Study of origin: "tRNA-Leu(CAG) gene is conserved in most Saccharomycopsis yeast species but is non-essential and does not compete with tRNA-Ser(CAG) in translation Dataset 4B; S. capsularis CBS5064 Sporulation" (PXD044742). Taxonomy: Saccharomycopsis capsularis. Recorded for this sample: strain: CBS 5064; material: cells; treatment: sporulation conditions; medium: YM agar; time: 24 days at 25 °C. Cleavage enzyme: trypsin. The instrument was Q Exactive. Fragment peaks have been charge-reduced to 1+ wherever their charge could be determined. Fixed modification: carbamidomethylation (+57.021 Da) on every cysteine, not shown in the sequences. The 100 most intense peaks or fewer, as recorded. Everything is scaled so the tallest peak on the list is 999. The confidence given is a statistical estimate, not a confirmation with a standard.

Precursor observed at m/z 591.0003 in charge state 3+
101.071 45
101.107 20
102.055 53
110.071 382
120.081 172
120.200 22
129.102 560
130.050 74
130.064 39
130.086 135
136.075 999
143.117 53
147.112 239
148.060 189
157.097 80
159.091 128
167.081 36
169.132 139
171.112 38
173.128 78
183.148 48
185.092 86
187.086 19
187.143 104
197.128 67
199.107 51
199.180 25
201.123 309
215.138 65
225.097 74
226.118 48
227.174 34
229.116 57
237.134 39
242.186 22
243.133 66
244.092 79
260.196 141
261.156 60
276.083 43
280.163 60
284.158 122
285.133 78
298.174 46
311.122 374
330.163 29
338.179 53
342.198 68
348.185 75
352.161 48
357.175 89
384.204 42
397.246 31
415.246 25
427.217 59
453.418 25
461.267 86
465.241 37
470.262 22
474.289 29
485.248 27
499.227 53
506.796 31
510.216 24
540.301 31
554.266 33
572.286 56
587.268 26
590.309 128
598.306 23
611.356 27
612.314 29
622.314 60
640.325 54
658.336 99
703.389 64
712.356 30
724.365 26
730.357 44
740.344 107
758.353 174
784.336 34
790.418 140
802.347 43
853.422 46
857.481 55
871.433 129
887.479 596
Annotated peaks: y1 147.112, y2 261.156, y3 348.185, y4 461.267, y6 703.389, y7 790.418, y8 887.479, b2 201.123, b4 415.246, b6 658.336, y1-18 129.102, y1-17 130.086, b3-18 284.158, b4-18 397.246, b6-18 640.325, a2 173.128, int. LPS-18 280.163, int. LPS 298.174, int. SLE 330.163, int. DIL 342.198, int. IQD 357.175, int. PSLE 427.217, int. PSLEL 540.301, imm Q 101.071, imm K 101.107, imm E 102.055
First choice: ISTIQDILPSLELSNK
Confidence in the match: 99%
Modifications: none; Intensity explained: 37%; Bond coverage: 10 of 15; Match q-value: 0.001; From protein: Chaperone ATPase (DASC09_038760, A0AAV5QPB2); Residues: 248-263; Precursor neutral mass: 1769.979 Da